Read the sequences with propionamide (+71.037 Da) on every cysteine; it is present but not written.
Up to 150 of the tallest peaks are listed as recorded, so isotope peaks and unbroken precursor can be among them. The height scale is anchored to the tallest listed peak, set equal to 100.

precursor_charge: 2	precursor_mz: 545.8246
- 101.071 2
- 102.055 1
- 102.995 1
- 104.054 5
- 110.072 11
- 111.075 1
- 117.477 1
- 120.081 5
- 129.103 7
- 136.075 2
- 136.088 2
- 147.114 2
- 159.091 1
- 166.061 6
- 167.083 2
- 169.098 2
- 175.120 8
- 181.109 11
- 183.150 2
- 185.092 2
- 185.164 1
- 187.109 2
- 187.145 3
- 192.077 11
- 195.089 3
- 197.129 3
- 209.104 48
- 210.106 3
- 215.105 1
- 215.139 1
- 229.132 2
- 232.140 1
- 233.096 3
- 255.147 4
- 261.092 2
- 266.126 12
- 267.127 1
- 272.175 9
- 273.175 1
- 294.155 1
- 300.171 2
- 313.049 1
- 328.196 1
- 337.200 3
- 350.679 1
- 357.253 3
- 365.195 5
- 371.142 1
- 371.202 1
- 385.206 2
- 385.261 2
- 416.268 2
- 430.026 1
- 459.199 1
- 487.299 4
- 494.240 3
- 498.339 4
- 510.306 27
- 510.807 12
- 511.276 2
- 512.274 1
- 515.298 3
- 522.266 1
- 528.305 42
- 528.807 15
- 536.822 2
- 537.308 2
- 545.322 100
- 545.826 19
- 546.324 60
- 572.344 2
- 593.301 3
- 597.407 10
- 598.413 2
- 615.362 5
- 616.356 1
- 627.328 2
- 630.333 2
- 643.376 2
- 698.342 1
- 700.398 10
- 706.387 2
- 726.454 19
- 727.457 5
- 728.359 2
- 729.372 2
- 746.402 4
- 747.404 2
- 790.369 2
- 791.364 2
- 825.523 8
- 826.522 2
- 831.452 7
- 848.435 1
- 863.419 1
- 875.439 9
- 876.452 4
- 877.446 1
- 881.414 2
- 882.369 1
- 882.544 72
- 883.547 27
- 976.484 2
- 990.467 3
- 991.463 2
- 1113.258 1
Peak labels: -
Leading candidate: unknown

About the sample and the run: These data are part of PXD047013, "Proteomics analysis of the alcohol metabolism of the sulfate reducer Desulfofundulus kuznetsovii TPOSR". The sample originates from Desulfofundulus sp. TPOSR. Sample conditions: strain: TPOSR (DSM 110707); genome: GCF_011393055.1; material: cells; treatment: lactate (20 mM) as electron donor; time: mid-exponential phase. Proteins were proteolysed with trypsin. Instrument = Orbitrap Exploris 480; fragmentation = HCD.